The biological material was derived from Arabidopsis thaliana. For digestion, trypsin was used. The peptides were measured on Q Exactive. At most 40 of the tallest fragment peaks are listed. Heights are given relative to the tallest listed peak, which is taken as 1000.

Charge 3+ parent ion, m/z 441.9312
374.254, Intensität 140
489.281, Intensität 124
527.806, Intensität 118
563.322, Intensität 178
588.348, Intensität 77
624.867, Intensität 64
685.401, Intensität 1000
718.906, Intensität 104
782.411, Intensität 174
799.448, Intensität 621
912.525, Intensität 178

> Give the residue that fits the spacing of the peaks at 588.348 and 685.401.
The distance between the peaks is 97.053, which fits the residue mass of proline (P), 97.053.

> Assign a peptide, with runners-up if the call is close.
VVAAALNPVDAKR
How sure: confident, 99%

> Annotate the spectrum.
685.401: y6
799.448: y7
912.525: y8
563.322: y11 2+
782.411: y7-NH3
374.254: y3
489.281: y4
527.806: y10 2+
588.348: y5

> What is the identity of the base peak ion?
m/z 685.401 is identified as y6, representing the last 6 residues (PVDAKR), charge 1+.

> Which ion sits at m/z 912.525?
m/z 912.525 is identified as y8, representing the last 8 residues (LNPVDAKR), charge 1+.